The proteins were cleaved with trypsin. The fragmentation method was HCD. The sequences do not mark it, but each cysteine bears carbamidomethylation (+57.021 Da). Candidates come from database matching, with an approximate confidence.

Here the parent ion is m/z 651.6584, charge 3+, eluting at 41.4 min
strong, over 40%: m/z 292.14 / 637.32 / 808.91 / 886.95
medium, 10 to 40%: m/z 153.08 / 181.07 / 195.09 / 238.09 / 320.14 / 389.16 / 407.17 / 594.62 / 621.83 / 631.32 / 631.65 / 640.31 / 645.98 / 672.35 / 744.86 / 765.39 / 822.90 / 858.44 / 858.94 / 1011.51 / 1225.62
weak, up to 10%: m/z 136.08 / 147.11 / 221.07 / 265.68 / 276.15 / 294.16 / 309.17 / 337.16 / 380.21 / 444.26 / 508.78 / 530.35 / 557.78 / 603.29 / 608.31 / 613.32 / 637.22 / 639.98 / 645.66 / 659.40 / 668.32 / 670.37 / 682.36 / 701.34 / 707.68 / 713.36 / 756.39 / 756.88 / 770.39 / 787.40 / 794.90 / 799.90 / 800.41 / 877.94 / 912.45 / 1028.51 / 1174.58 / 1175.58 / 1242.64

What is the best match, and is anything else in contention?
(carb)-HGVSWTPEEVEEARRK
Chance of being right: 99%

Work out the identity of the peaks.
ion	m/z
y1	147.11
y4	530.35
y4^2	265.68
y5	659.40
y7^2	444.26
y8^2	508.78
y10	1242.64
y10^2	621.83
y11^2	672.35
y12^2	765.39
y13^2	808.91
y14^2	858.44
y15^2	886.95
b1	181.07
b2	238.09
b3	337.16
y10-NH3	1225.62
y10-NH3^2	613.32
y12-H2O^2	756.39
y12-NH3^2	756.88
y13-H2O^2	799.90
y15-H2O^2	877.94
a1	153.08
a3	309.17
p-NH3^3	645.98
y13-H2O^2+i	800.41
y14^2+i	858.94